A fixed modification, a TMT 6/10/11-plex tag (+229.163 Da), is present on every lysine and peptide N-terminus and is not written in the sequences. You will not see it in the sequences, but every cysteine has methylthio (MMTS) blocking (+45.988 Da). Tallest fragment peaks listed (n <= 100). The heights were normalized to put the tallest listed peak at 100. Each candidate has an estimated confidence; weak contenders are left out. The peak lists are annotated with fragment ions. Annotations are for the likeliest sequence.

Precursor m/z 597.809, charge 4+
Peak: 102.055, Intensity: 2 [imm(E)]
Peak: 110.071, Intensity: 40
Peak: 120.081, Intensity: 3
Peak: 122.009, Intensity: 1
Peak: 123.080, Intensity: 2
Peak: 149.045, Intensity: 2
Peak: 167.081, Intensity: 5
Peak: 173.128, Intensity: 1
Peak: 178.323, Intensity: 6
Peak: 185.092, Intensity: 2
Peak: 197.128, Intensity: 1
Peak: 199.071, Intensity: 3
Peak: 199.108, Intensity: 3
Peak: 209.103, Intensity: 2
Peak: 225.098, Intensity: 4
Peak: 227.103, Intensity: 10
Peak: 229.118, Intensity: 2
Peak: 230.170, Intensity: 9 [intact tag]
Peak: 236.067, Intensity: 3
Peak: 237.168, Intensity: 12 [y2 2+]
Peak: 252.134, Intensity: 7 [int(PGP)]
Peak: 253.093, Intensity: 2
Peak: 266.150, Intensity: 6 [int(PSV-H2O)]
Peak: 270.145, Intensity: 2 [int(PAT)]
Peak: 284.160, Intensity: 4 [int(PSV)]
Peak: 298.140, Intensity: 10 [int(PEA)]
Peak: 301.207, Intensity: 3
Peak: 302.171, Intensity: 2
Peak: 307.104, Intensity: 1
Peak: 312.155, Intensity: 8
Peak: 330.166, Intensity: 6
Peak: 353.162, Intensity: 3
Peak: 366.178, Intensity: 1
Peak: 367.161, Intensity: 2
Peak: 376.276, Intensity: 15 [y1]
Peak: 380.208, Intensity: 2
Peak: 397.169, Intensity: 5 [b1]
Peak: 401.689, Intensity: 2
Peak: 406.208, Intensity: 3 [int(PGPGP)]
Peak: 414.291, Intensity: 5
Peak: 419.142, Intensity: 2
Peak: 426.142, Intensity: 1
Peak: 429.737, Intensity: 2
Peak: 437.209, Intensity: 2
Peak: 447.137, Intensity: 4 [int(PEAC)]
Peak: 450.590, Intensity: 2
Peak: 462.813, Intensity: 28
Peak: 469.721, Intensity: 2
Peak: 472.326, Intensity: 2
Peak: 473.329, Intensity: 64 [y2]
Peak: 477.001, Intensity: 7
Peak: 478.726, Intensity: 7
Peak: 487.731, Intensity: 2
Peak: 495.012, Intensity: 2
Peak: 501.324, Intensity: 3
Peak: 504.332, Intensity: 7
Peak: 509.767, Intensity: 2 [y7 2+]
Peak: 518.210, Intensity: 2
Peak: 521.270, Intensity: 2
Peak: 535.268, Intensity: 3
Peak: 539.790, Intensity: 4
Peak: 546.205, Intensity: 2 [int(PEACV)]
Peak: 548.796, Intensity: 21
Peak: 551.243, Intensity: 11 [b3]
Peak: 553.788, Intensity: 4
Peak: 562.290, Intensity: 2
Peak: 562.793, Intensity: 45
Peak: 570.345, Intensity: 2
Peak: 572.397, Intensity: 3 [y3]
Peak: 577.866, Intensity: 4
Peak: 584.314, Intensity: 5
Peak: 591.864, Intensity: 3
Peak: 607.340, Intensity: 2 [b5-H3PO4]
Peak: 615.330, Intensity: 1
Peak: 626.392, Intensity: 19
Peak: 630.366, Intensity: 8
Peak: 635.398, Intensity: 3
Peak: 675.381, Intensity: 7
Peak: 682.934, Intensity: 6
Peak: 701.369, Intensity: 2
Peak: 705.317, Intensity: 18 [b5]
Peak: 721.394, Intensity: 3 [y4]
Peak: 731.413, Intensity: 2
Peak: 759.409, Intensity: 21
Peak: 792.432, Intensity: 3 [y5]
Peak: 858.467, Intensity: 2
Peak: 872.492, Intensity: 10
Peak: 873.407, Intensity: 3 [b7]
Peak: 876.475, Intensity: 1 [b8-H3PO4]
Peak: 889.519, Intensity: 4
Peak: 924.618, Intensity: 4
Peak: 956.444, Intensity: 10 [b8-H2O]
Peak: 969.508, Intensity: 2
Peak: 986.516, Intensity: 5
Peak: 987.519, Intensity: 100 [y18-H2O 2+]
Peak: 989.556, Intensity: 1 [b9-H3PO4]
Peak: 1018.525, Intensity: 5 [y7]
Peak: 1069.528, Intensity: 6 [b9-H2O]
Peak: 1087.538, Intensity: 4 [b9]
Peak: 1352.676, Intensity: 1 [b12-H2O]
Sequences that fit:
1. S(+79.97)PGPGPATLPSVPEACVPK [0.99]
Modifications: phosphorylation on S1
Molecular formula: C97[13C]8H173N22[15N]2O32PS2
Theoretical neutral mass: 2387.2036 Da
Explained intensity: 45%
Bond coverage: 11 of 18
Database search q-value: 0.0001
Source protein: Transforming, acidic coiled-coil containing protein 2 (Tacc2, A0A140LHH8)
Protein's organism: Mus musculus
Residues the ladder does not order: P2-G3, P4-G5, P6-A7, T8-L9, P10-V12, P13-E14

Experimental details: Origin (species): Mus musculus. Sample details: strain: C57BL/6J; material: quadriceps muscle; extract: TiO2 phosphopeptide enrichment (acetyl-lysine flow-through); sex: male; mixed groups: young, aged, aged + Corylin, pooled reference. Protein digestion was performed with trypsin. Instrument of acquisition: Orbitrap Fusion Lumos.